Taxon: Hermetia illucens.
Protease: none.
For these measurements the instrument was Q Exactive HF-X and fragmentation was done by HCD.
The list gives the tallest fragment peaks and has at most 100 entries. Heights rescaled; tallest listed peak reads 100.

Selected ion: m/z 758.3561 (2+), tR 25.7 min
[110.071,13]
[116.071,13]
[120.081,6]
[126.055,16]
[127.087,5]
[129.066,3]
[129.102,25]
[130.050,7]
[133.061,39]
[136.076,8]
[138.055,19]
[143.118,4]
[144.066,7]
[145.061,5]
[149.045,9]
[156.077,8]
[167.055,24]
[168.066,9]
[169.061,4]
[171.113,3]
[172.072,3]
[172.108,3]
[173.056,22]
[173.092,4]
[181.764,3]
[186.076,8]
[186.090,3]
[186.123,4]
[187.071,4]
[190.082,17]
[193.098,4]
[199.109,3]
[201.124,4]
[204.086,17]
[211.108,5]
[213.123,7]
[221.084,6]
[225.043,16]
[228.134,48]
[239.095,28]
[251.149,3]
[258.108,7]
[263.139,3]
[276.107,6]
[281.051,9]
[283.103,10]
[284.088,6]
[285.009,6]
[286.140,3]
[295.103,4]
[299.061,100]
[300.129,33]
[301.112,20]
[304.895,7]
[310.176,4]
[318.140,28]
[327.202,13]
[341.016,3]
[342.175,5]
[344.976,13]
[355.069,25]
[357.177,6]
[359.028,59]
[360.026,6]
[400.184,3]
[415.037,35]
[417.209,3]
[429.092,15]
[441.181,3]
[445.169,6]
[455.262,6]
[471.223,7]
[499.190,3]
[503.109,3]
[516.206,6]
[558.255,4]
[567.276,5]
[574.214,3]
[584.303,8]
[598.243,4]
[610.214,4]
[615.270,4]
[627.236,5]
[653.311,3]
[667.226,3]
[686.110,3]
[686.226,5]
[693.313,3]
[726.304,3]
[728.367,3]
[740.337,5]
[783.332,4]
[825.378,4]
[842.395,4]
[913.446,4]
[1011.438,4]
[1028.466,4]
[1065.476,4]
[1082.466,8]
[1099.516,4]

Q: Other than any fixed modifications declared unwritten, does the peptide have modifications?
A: Modifications to report: none.

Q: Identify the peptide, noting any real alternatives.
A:
1. INVQESGNADAVQGN [almost certain, 99%]

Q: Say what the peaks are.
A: 228.13 is b2, 133.06 is y1, 300.13 is y3-H2O, 318.14 is y3, 173.06 is y2-NH3, 301.11 is y3-NH3, 190.08 is y2, 327.20 is b3, 1082.47 is b11-NH3, 584.30 is b5, 471.22 is y5-NH3, 258.11 is int. ADA, 455.26 is b4, 357.18 is int. VQE, 211.11 is b2-NH3, 342.18 is int. NVQ, 567.28 is b5-NH3, 913.45 is b9, 1011.44 is b10-NH3, 310.18 is b3-NH3, 1028.47 is b10, 842.40 is b8, 825.38 is b8-NH3, 172.07 is y2-H2O, 286.14 is int. DAV, 400.18 is y4-NH3, 417.21 is y4

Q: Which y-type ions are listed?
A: y1, y2, y3 and y4.

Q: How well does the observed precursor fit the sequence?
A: m/z (calc) = 758.3553; error = +1.0 ppm.